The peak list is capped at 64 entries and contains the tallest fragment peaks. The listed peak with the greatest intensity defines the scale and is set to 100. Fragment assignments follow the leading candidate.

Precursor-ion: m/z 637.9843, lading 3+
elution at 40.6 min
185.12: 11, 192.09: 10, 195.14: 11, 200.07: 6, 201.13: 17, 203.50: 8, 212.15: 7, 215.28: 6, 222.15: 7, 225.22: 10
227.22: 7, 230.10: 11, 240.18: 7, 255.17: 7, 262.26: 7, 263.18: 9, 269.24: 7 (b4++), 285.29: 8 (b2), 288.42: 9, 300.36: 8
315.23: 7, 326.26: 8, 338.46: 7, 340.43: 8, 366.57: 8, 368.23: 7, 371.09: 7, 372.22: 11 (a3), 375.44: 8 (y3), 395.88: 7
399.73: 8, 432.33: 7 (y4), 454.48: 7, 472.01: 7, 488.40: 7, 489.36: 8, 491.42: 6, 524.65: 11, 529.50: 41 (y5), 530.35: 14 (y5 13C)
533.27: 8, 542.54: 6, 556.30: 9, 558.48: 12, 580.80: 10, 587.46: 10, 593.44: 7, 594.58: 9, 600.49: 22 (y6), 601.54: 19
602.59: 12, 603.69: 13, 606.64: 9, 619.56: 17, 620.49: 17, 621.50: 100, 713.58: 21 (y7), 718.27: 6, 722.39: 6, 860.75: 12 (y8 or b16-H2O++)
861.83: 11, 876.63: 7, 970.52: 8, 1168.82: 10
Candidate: HM(+15.99)DHVESSLFIAPGTVR, probability 0.98
Modified residues: oxidation on M2 | Calculated monoisotopic mass: 1910.9309 Da | Mass error: +0.1 ppm | Intensity explained: 21% | Bonds covered: 7 of 16 | Protein: Calmin (Clmn, Q8C5W0) | Protein positions: 888-904 | Species: Mus musculus | Observed mass: 1910.931 Da | Order not fixed by the main ion series: H1-M2, D3-H4, V5-F10, T15-R17

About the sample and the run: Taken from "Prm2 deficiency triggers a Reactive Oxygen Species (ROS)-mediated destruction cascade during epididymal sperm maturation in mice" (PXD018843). Biological source: Mus musculus. Peptides were generated by digestion with trypsin. MS instrument: LTQ Orbitrap Elite | fragmentation: CID. MS2 resolution: low (0.5 m/z tolerance).